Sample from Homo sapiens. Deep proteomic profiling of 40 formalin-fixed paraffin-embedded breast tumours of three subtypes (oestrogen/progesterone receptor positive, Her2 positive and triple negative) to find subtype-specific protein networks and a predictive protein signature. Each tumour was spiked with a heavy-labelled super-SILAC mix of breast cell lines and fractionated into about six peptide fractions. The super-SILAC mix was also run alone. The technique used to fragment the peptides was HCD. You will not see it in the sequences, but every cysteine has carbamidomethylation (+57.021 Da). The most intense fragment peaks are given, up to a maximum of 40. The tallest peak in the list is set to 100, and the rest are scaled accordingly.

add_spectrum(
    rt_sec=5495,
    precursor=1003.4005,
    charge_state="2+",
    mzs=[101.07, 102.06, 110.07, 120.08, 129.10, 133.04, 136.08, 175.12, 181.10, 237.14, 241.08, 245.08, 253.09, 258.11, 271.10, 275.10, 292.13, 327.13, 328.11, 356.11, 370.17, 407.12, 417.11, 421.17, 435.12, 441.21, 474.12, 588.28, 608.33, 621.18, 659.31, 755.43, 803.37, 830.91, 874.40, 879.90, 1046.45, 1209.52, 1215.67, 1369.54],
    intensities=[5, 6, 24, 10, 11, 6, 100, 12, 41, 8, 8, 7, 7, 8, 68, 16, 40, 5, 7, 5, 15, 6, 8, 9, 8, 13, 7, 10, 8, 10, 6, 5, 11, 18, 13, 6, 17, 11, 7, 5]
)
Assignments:
136.08  immonium Y
271.10  y2
292.13  b2
110.07  immonium H
1046.45  y11
275.10  b2-NH3
370.17  y3
874.40  y9
441.21  y4
1209.52  y12
803.37  y8
120.08  immonium F
588.28  y5
421.17  b3
258.11  internal QE
245.08  internal ED
253.09  y2-H2O
659.31  y6
102.06  immonium E
133.04  immonium C(cam)
101.07  immonium Q
1369.54  y13
Possible identities:
1. YQEDTCYGDAGSAFAVHD | 99%
Modifications: only the fixed ones
Theoretical neutral mass: 2004.7796 Da
Error: +3.4 ppm
Observed mass: 2004.786 Da